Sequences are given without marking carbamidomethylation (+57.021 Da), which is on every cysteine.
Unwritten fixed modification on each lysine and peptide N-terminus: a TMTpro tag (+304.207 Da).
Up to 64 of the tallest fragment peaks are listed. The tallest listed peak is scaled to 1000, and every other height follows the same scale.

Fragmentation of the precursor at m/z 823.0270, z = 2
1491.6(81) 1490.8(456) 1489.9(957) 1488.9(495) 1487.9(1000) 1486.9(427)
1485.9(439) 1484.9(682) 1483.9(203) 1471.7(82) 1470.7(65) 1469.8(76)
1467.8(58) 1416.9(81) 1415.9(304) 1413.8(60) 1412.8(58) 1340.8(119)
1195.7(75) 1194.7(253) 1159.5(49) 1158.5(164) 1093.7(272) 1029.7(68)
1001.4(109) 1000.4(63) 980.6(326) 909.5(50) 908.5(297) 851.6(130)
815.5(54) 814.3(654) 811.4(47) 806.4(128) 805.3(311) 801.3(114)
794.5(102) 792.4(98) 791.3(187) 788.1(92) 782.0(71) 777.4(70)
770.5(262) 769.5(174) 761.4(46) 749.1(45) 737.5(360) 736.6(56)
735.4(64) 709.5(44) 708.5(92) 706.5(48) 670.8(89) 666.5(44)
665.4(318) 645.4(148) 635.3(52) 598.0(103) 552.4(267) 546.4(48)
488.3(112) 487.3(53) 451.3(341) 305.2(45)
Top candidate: KGGETIK
Chance of being right: 85%
Runners-up: none
Modified residues: only the fixed ones | Formula: C55[13C]21H132N12[15N]6O20 | Mass error: +0.2 ppm | Matched intensity: 25% | Observed mass: 1644.039 Da | Residues whose order the peaks leave open: G2-E4, T5-I6
Identified fragments: 814.3 is precursor-H2O++ | 737.5 is b(1) | 451.3 is y(1) | 980.6 is b(4) | 665.4 is y(3) | 908.5 is y(6) | 1194.7 is b(6) | 851.6 is b(3) or y(5) | 598.0 is b(6)++ | 794.5 is b(2) or y(4) | 1195.7 is b(6) isotope | 909.5 is y(6) isotope | 546.4 is y(2)-H2O | 666.5 is y(3) isotope

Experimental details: Biological source: Homo sapiens. Digestion of the proteins employed trypsin. Data were collected with CID fragmentation on Q Exactive HF. Fragment m/z values are accurate only to about 0.5.